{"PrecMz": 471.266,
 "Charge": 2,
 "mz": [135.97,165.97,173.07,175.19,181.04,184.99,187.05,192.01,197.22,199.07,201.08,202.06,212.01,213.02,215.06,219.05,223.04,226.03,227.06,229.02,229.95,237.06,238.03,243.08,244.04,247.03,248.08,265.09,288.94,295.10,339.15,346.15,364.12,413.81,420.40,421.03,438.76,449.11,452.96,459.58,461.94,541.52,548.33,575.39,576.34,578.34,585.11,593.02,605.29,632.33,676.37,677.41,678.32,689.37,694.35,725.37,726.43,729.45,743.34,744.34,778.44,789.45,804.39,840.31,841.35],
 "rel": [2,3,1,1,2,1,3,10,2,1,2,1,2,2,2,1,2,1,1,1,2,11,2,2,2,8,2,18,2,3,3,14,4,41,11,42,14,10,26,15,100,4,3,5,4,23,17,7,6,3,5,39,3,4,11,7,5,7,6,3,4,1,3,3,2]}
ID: YTVLAENK(+4) [0.98]
PTMs: a SILAC label on K8
Chemical formula: C42H64[2H]4N10O14
Calculated mass: 940.5168 Da
Matched intensity: 41%
Backbone bonds with an ion: 4 of 7
Residues whose order the peaks leave open: L4-A5, E6-K8
Fragment annotation:
237.06 a2
247.03 b2-18
265.09 b2 or y2
346.15 b3-18
364.12 b3
461.94 precursor-18^2
548.33 b5
578.34 y5
677.41 y6
678.32 y6 13C
778.44 y7

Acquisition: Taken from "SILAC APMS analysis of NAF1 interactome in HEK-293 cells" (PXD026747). The sample originates from Homo sapiens. Recorded for this sample: strain: Flp-In T-REx 293; material: cells; time: 3 h induction. Peptides were generated by digestion with trypsin. Measured on LTQ Orbitrap Elite. Fragment masses are of low resolution, good to about 0.5 m/z.